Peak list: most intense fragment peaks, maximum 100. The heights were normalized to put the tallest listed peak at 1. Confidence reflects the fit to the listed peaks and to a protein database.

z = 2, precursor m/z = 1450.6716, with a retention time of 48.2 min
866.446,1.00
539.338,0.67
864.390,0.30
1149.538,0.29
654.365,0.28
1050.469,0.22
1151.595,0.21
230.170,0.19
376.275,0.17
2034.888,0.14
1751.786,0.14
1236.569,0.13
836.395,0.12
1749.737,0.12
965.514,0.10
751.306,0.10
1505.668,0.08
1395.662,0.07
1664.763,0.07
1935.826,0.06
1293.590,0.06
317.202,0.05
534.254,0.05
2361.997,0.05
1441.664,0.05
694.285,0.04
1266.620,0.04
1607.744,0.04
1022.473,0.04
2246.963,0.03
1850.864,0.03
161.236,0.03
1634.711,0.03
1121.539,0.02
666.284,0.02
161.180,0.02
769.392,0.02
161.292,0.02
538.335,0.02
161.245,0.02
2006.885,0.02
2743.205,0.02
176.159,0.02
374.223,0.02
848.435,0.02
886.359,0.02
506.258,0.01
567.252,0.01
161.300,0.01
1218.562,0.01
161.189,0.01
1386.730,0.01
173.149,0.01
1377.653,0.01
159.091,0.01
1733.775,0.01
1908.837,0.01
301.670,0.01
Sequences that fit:
- (+229.16)-SGC(+57.02)C(+57.02)GIWVSGPDEDWVPDDYK(+229.16), 99%
Modifications: a TMT 6/10/11-plex tag on the N-terminus, carbamidomethylation on C3, carbamidomethylation on C4 and a TMT 6/10/11-plex tag on K21 | Mass error: +3.0 ppm | Bonds covered: 19 of 20 | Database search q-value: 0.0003 | Source protein: Adenylyl-sulfate reductase subunit alpha (DQK91_00230, A0A6P1ZPA3) | Protein's organism: Oceanidesulfovibrio marinus | Order taken from the database: P11-D12
Interpreted peaks:
  159.09 imm(W)
  230.17 whole tag
  317.20 b1
  374.22 b2
  376.28 y1
  506.26 a3
  534.25 b3
  539.34 y2
  654.37 y3
  694.29 b4
  751.31 b5
  769.39 y4
  836.40 a6
  848.44 y5-18
  864.39 b6
  866.45 y5
  965.51 y6
  1022.47 a7
  1050.47 b7
  1121.54 a8
  1149.54 b8
  1151.60 y7
  1218.56 b9-18
  1236.57 b9
  1266.62 y8
  1293.59 b10
  1377.65 y9-18
  1395.66 y9
  1441.66 precursor-18(2+)
  1505.67 b12
  1607.74 y11
  1634.71 b13
  1664.76 y12
  1733.78 y13-18
  1749.74 b14
  1751.79 y13
  1850.86 y14
  1935.83 b15
  2006.89 a16
  2034.89 b16
  2246.96 b18
  2362.00 b19

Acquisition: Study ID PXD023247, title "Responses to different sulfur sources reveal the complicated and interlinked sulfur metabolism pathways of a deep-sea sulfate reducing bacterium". Biological source: Oceanidesulfovibrio marinus. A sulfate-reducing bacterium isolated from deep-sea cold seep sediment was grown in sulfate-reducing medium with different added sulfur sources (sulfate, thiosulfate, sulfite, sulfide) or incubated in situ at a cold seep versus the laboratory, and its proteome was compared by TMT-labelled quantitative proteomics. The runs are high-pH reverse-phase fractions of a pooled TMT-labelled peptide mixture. The sample: run type: fraction series; strain: CS1; material: cells. Digested with trypsin. Acquired on Q Exactive Plus with HCD.